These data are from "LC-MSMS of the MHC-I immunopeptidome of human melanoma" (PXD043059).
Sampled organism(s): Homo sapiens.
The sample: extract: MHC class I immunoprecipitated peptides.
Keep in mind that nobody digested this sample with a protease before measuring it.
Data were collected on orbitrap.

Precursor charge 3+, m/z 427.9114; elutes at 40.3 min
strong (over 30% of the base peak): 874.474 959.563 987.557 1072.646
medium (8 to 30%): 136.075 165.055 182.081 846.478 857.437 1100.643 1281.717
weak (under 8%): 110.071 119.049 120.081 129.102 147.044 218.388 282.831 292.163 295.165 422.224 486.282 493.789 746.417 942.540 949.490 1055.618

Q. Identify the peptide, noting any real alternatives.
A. RQHPRAQLLY [confident]

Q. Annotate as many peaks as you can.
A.
182.081	y1+
295.165	y2+
422.224	b3+
746.417	b6+
874.474	b7+
987.557	b8+
1100.643	b9+
846.478	a7+
959.563	a8+
1072.646	a9+
1281.717	prec+
110.071	immonium H
136.075	immonium Y